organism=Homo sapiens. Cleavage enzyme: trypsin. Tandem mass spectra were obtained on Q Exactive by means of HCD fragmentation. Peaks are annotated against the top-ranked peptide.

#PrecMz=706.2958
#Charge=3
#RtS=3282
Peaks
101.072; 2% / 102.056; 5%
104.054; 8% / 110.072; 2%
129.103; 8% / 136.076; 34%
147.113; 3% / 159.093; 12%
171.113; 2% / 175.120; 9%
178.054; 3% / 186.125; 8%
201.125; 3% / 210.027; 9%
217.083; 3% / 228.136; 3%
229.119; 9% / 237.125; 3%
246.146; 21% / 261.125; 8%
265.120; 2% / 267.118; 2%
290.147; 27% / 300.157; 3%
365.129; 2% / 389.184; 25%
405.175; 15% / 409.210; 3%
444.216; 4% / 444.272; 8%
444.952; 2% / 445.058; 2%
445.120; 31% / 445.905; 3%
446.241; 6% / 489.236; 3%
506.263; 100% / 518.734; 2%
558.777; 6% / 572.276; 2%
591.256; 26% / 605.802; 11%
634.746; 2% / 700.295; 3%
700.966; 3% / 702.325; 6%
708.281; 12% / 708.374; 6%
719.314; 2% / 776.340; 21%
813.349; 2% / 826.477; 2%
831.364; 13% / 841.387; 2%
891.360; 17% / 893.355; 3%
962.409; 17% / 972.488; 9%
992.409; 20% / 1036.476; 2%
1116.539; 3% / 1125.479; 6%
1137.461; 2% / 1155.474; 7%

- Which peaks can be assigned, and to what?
  175.120: y(1)
290.147: y(2)
405.175: y(3)
591.256: y(4)
719.314: y(5)
776.340: y(6)
891.360: y(7)
992.409: y(8)
1155.474: y(9)
708.281: y(11)++
186.125: b(2)
702.325: b(6)
831.364: b(7)
962.409: b(8)
1125.479: b(9)
1137.461: y(9)-H2O
893.355: y(14)-NH3++
813.349: b(7)-H2O
700.295: parent-H2O+++
201.125: int(VE-CO)
217.083: int(TD)
229.119: int(VE)
237.125: int(YT-CO)
265.120: int(YT)
101.072: imm(Q)
102.056: imm(E)
104.054: imm(M)
136.076: imm(Y)
159.093: imm(W)

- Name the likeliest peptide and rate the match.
  GKEQC(+57.02)VEMYTDGQWN(+0.98)DR [0.99]